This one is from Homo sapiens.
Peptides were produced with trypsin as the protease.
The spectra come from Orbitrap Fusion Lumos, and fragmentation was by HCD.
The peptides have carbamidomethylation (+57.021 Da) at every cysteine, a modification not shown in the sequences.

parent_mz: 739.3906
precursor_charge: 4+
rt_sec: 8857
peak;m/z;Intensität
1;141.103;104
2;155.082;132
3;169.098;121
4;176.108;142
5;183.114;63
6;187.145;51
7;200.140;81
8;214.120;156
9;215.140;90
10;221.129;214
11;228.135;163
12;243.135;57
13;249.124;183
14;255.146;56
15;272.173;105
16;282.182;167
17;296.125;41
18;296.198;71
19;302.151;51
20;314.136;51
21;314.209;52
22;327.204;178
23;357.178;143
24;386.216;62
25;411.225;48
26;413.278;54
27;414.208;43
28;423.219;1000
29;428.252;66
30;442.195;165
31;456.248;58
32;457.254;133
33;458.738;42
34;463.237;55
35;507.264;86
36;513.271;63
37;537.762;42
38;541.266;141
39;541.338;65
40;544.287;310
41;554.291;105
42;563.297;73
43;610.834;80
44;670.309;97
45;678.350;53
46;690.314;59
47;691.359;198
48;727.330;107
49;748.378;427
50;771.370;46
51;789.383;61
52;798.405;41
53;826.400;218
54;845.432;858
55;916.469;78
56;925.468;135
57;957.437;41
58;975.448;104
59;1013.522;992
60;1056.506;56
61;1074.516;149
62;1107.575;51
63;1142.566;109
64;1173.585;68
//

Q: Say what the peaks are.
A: {"272.173": "y2", "386.216": "y3", "457.254": "y4", "544.287": "y5", "691.359": "y6", "748.378": "y7", "845.432": "y8", "423.219": "y8(2+)", "916.469": "y9", "458.738": "y9(2+)", "1013.522": "y10", "507.264": "y10(2+)", "1142.566": "y11", "249.124": "b2", "690.314": "b6", "789.383": "b7", "975.448": "b9", "1074.516": "b10", "1173.585": "b11", "255.146": "y2-NH3", "771.370": "b7-H2O", "957.437": "b9-H2O", "1056.506": "b10-H2O", "221.129": "a2", "141.103": "internal PA-CO", "155.082": "internal PG", "169.098": "internal PA", "187.145": "internal TL-CO", "200.140": "internal QV-CO", "214.120": "internal VN", "215.140": "internal TL", "228.135": "internal QV", "243.135": "internal LE", "296.125": "internal PSE-H2O", "296.198": "internal VTL-H2O", "302.151": "internal PGF", "314.136": "internal PSE", "314.209": "internal VTL", "327.204": "internal LVN", "357.178": "internal EQV", "411.225": "internal LEPA", "413.278": "internal VVTL", "428.252": "internal TLVN", "442.195": "internal PSEQ", "456.248": "internal VNLE", "541.266": "internal PSEQV", "670.309": "internal PSEQVE"}

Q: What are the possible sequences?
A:
- FTPSEQVEGVVVTLVNLEPAPGFSANPR (prob. 0.99)

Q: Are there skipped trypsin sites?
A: No, none.

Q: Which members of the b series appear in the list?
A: b2, b6, b7, b9, b10 and b11.

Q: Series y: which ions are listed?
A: y2, y3, y4, y5, y6, y7, y8, y9, y10 and y11.